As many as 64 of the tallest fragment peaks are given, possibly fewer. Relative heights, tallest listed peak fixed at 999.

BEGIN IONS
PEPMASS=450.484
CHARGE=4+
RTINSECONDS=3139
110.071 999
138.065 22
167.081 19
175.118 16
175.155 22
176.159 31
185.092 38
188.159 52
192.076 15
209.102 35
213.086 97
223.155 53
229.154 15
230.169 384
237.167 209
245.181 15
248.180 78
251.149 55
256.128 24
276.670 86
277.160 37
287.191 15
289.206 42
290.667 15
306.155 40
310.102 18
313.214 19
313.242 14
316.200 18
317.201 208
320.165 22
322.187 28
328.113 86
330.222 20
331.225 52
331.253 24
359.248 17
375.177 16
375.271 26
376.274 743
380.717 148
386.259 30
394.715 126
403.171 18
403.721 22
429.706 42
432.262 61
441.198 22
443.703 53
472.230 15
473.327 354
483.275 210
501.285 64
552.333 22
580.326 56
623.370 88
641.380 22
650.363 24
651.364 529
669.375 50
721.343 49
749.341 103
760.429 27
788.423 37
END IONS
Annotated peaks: 110.071 is imm H, 376.274 is y1+, 651.364 is b5-H3PO4+, 230.169 is tag ion, 473.327 is y2+, 483.275 is b3-H3PO4+, 237.167 is y2++, 317.201 is b1+, 394.715 is b6-H3PO4++, 749.341 is b5+, 213.086 is int(PD), 328.113 is int(PDD), 580.326 is b4-H3PO4+, 251.149 is int(HL), 443.703 is b6++, 223.155 is int(HL-CO), 721.343 is a5+, 289.206 is a1+, 306.155 is int(PAH), 185.092 is int(PD-CO), 788.423 is b6-H3PO4+, 209.102 is int(AH), 386.259 is a2+, 322.187 is int(AHL), 441.198 is int(LPDD), 359.248 is y1-NH3+
Putative peptide: (tmt)-SPS(ph)PAHLPDDPK(tmt) 0.99
Mods: a TMT 6/10/11-plex tag on the N-terminus, phosphorylation on S3 and a TMT 6/10/11-plex tag on K12 | Elemental formula: C71[13C]8H126N17[15N]2O26P | Monoisotopic mass: 1797.9068 Da | Bond coverage: 5 of 11 | Taxon: Homo sapiens

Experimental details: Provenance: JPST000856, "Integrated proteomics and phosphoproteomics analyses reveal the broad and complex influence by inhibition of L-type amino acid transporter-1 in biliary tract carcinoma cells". The sample material stems from Homo sapiens. Recorded for this sample: strain: KKU-100; material: biliary tract cancer cells; extract: IMAC phosphopeptide enrichment. The proteins were cleaved with trypsin. Note that the instrument was Q Exactive.